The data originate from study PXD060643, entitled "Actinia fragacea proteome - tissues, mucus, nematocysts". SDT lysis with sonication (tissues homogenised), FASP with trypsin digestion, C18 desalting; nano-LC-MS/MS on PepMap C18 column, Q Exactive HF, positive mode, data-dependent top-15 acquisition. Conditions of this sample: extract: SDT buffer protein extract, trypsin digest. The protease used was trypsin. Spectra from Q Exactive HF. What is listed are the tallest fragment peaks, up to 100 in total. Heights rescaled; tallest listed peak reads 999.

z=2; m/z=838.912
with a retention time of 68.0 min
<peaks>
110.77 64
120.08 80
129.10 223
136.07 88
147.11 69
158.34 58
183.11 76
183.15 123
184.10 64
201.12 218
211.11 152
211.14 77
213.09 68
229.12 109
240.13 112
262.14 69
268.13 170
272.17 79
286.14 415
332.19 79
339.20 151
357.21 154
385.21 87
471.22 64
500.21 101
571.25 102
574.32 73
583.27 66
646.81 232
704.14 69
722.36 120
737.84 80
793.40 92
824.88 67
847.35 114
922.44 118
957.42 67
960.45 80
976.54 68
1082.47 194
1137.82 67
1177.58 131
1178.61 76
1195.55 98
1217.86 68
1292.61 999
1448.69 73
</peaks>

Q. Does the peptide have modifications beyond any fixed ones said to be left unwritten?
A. Yes. Mods: carbamidomethylation on C7.

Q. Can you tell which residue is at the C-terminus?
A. Lysine, i.e. K.

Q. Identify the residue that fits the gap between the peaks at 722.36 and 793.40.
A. The two peaks differ by 71.04; this matches alanine (A), residue mass 71.04.

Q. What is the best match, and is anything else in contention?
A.
  EVGVPLC[Carbamidomethyl]EAFELADK, 99%

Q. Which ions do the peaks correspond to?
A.
  1292.61 y11
  286.14 b3
  646.81 y11^2+
  129.10 y1-H2O
  201.12 a2
  1082.47 y9
  268.13 b3-H2O
  357.21 a4
  211.11 b2-H2O
  183.15 int PL-CO
  722.36 y6
  922.44 y8
  229.12 b2
  571.25 int PLC[Carbamidomethyl]EA
  500.21 int PLC[Carbamidomethyl]E
  1195.55 y10
  793.40 y7
  385.21 b4
  120.08 immonium F
  211.14 int PL
  1448.69 y13
  147.11 y1
  262.14 y2

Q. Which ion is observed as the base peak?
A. Peak at m/z 1292.61, assigned y11: the last 11 residues (PLCEAFELADK), charge 1+.

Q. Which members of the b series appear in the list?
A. b2, b3 and b4.

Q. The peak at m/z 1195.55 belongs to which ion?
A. That's y10 at m/z 1195.55, in other words the last 10 residues (LCEAFELADK), charge 1+.

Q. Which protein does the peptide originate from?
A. Tetratricopeptide repeat protein 38 (LOC116298811, A0A6P8I7E4, Actinia tenebrosa), residues 373 to 387.